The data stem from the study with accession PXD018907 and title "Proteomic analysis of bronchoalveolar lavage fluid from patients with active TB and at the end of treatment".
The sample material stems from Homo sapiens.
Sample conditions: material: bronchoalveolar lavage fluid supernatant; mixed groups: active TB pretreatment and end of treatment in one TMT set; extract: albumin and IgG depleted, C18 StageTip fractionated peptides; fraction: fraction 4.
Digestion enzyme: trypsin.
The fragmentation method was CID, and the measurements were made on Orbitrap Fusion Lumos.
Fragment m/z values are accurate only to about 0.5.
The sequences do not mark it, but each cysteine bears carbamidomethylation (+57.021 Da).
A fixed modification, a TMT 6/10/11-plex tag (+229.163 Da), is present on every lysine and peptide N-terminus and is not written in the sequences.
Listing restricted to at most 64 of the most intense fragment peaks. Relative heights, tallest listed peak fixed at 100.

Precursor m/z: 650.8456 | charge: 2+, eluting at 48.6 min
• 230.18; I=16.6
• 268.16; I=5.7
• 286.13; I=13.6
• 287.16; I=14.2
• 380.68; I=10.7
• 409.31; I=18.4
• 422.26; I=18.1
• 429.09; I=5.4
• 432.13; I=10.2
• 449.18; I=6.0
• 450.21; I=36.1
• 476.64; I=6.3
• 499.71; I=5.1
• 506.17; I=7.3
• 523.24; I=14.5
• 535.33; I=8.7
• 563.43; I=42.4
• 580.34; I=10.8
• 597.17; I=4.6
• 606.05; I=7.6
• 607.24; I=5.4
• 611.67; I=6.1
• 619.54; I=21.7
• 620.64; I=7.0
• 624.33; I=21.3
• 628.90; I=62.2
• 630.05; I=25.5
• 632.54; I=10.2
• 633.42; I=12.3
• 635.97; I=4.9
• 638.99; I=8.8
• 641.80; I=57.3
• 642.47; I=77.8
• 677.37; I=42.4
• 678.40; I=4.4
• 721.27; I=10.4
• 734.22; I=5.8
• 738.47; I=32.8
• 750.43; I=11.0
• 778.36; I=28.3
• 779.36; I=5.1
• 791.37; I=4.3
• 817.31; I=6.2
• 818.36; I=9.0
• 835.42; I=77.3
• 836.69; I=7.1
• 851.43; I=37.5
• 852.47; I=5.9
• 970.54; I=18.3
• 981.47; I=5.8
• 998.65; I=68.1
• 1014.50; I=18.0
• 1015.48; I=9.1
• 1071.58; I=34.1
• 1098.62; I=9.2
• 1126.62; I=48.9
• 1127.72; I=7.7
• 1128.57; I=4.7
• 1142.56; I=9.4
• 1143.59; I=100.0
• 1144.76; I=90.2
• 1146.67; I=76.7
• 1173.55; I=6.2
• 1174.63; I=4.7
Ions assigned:
| m/z | ion |
|---|---|
| 523.24 | y4 |
| 624.33 | y5 |
| 738.47 | y6 |
| 851.43 | y7 |
| 1014.50 | y8 |
| 287.16 | b1 |
| 450.21 | b2 |
| 563.43 | b3 |
| 677.37 | b4 |
| 778.36 | b5 |
| 835.42 | b6 |
| 998.65 | b7 |
| 1126.62 | b8 |
| 286.13 | y2-NH3 |
| 449.18 | y3-NH3 |
| 506.17 | y4-NH3 |
| 721.27 | y6-NH3 |
| 432.13 | b2-H2O |
| 817.31 | b6-H2O |
| 818.36 | b6-NH3 |
| 981.47 | b7-NH3 |
| 422.26 | a2 |
| 535.33 | a3 |
| 750.43 | a5 |
| 970.54 | a7 |
| 641.80 | p-H2O^2 |
| 678.40 | b4 iso1 |
| 779.36 | b5 iso1 |
| 852.47 | y7 iso1 |
| 1015.48 | y8 iso1 |
| 1127.72 | b8 iso1 |
Proposed peptide: GYLNTGYQR
Est. probability: 99%
Mods: only the fixed ones | Elemental formula: C55[13C]4H90N15[15N]O17 | Precursor mass error: -0.6 ppm | Intensity explained: 50% | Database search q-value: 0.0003 | Protein match: Alpha-2-macroglobulin (A2M, P01023) | Species: Homo sapiens | Specificity: one end was not made by the enzyme